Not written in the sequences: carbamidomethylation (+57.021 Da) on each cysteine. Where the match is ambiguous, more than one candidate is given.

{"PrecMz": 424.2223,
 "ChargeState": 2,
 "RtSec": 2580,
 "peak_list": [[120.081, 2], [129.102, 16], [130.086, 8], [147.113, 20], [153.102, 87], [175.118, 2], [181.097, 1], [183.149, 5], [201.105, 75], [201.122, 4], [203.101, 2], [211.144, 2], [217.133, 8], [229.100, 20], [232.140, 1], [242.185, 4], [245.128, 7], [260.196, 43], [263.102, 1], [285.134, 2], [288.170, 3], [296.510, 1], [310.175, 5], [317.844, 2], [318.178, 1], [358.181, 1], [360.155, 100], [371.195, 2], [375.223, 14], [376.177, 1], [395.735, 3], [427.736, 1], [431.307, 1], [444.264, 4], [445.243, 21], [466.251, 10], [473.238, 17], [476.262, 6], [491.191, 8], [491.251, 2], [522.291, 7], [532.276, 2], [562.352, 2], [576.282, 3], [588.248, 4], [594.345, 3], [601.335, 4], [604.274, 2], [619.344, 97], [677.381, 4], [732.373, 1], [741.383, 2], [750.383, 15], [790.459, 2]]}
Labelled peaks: 147.11 y1; 260.20 y2; 375.22 y3; 522.29 y4; 619.34 y5; 310.18 y5²⁺; 750.38 y6; 229.10 b2; 588.25 b5; 129.10 y1-H2O; 130.09 y1-NH3; 242.19 y2-H2O; 601.34 y5-H2O; 732.37 y6-H2O; 201.11 a2; 217.13 PF-CO internal; 245.13 PF internal; 263.10 FD internal; 360.16 PFD internal; 473.24 PFDI internal; 491.19 MPFD internal; 120.08 imm. F
Rank 1: PMPFDIK
Assignment confidence: 99%
Not ruled out: n/a
Share of listed intensity explained: 72%
Backbone bonds with an ion: 6 of 6
Neutral mass: 846.430 Da
Residues the ladder does not order: none

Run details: Source species: Homo sapiens. Fragmented using HCD.